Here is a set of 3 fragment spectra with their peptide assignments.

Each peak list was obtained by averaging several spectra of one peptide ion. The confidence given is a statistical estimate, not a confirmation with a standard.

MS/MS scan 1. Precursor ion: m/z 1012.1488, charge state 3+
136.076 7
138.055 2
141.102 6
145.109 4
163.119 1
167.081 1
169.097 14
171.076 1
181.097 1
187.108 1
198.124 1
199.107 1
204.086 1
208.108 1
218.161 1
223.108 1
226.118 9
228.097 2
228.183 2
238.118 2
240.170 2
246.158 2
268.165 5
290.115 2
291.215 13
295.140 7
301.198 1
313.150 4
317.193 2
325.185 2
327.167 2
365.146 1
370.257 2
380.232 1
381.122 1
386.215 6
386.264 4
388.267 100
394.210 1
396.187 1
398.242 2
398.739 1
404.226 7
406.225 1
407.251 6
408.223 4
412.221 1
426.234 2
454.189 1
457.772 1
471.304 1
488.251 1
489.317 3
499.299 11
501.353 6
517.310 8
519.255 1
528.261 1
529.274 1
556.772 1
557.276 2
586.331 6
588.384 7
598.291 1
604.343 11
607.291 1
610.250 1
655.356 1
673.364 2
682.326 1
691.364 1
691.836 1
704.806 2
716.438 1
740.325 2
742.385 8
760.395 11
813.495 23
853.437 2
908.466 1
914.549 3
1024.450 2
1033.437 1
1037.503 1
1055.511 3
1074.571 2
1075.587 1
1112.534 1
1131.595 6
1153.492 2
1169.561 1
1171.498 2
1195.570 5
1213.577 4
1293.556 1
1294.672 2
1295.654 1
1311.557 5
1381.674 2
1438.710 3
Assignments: 291.215 (y1 +K[iTRAQ4plex]); 388.267 (y2 +P); 501.353 (y3 +L); 588.384 (y4 +S); 716.438 (y5 +Q); 813.495 (y6 +P); 407.251 (y6++); 914.549 (y7 +T); 457.772 (y7++); 1074.571 (y8 +C[Carbamidomethyl]); 1131.595 (y9 +G); 1438.710 (y12 +GSY); 853.437 (y15++ +PAV); 246.158 (b1 +[iTRAQ4plex]-T); 317.193 (b2 +A); 404.226 (b3 +S); 517.310 (b4 +I); 604.343 (b5 +S); 1171.498 (b10); 370.257 (y2-H2O); 398.242 (y6-H2O++); 398.739 (y6-NH3++); 529.274 (y8-NH3++); 386.215 (b3-H2O); 499.299 (b4-H2O); 586.331 (b5-H2O); 673.364 (b6-H2O); 760.395 (b7-H3PO4); 1024.450 (b9-H2O); 1153.492 (b10-H2O); 1311.557 (b12-H2O); 218.161 (a1); 489.317 (a4); 141.102 (int(PA-CO)); 169.097 (int(PA)); 181.097 (int(TP-H2O)); 198.124 (int(PQ-CO)); 199.107 (int(TP)); 226.118 (int(PQ)); 268.165 (int(PAV)); 295.140 (int(PQS-H2O)); 313.150 (int(PQS)); 325.185 (int(PAVG)); 327.167 (int(TPQ)); 365.146 (int(GSYG)); 381.122 (int(YGC[Carbamidomethyl])); 412.221 (int(PAVGS)); 426.234 (int(PQSL)); 136.076 (imm Y); 145.109 (whole tag); 1075.587 (y8 13C)
Peptide call: [iTRAQ4plex]-TASISSS[Phospho]PSEGTPAVGSYGC[Carbamidomethyl]TPQSLPK[iTRAQ4plex]
Confidence in the match: 90%

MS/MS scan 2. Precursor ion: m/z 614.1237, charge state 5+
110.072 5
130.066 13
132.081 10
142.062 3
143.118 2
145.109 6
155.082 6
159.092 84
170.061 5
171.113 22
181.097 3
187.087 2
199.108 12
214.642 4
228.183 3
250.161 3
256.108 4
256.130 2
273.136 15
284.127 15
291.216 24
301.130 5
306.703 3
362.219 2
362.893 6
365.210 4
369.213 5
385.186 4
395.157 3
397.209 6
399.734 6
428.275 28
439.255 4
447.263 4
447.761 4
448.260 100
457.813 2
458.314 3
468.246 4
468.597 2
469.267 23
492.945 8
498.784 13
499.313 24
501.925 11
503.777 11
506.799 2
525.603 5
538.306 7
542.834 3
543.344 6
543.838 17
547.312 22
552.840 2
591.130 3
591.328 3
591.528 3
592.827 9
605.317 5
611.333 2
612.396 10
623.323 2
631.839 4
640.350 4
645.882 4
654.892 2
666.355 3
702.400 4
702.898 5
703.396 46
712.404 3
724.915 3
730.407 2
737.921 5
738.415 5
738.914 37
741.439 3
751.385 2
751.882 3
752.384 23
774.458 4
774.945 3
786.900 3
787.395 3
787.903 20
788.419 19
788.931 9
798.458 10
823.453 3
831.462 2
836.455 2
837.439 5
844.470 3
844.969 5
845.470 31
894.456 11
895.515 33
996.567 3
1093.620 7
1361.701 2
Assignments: 291.216 (y1 +K[iTRAQ4plex]); 428.275 (y2 +H); 214.642 (y2++); 499.313 (y3 +A); 250.161 (y3++); 612.396 (y4 +I); 306.703 (y4++); 741.439 (y5 +E); 798.458 (y6 +G); 399.734 (y6++); 895.515 (y7 +P); 448.260 (y7++); 996.567 (y8 +T); 498.784 (y8++); 1093.620 (y9 +P); 547.312 (y9++); 365.210 (y9+++); 640.350 (y10++ +W); 506.799 (b5++); 592.827 (b7++ +GD); 666.355 (b8++ +F); 752.384 (b10++ +GD); 501.925 (b10+++); 787.903 (b11++ +A); 525.603 (b11+++); 837.439 (b12++ +V); 894.456 (b13++ +N); 362.219 (y5-H2O++); 439.255 (y7-H2O++); 538.306 (y9-H2O++); 631.839 (y10-NH3++); 543.344 (b3-H3PO4); 623.323 (b3-H2O); 457.813 (b5-H3PO4++); 543.838 (b7-H3PO4++); 645.882 (b9-H3PO4++); 703.396 (b10-H3PO4++); 738.914 (b11-H3PO4++); 845.470 (b13-H3PO4++); 143.118 (int(AV-CO)); 155.082 (int(PG)); 171.113 (int(AV)); 181.097 (int(PT-H2O)); 199.108 (int(PT)); 256.130 (int(TPG)); 273.136 (int(NW-CO)); 284.127 (int(PGE)); 301.130 (int(NW)); 385.186 (int(WPT)); 397.209 (int(PGEI)); 468.246 (int(PGEIA)); 110.072 (imm H); 159.092 (imm W); 145.109 (whole tag); 458.314 (b5-H3PO4++ 13C)
Peptide call: [iTRAQ4plex]-K[iTRAQ4plex]GS[Phospho]K[iTRAQ4plex]VGDFGDAVNWPTPGEIAHK[iTRAQ4plex]
Confidence in the match: 99%

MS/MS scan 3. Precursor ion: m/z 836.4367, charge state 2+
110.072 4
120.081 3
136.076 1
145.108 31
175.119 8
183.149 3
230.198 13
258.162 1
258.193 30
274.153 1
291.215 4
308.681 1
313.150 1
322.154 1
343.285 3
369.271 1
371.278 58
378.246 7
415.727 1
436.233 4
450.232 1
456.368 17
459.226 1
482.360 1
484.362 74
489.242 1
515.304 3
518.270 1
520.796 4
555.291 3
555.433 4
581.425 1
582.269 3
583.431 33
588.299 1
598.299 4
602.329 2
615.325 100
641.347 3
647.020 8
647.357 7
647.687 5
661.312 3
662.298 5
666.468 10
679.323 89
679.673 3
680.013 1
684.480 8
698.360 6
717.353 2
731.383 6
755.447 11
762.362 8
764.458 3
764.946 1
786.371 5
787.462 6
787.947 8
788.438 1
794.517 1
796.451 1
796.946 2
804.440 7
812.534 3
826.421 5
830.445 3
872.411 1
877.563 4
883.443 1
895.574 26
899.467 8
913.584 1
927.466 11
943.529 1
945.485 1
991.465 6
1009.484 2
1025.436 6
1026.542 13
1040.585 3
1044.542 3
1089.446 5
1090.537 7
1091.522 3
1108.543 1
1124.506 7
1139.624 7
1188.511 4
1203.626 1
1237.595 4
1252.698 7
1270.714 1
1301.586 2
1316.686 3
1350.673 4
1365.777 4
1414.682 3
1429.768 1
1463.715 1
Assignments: 175.119 (y1 +R); 322.154 (y2 +M[Oxidation]); 582.269 (y4 +PY); 679.323 (y5 +P); 1089.446 (y8 +TQT[Phospho]); 1188.511 (y9 +V); 1301.586 (y10 +I); 1414.682 (y11 +L); 258.193 (b1 +[iTRAQ4plex]-I); 371.278 (b2 +L); 484.362 (b3 +I); 583.431 (b4 +V); 684.480 (b5 +T); 812.534 (b6 +Q); 518.270 (y4-CH4SO); 615.325 (y5-CH4SO); 662.298 (y5-NH3); 762.362 (y6-H3PO4); 991.465 (y8-H3PO4); 1025.436 (y8-CH4SO); 1090.537 (y9-H3PO4); 1124.506 (y9-CH4SO); 1203.626 (y10-H3PO4); 1237.595 (y10-CH4SO); 1350.673 (y11-CH4SO); 666.468 (b5-H2O); 794.517 (b6-H2O); 895.574 (b7-H3PO4); 230.198 (a1); 343.285 (a2); 456.368 (a3); 555.433 (a4); 804.440 (prec-CH4SO++); 136.076 (imm Y); 145.108 (whole tag)
Peptide call: [iTRAQ4plex]-ILIVTQT[Phospho]PPYM[Oxidation]R
Confidence in the match: 99%

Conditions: In terms of species, the sample is from Mus musculus. Fragmentation was carried out by HCD.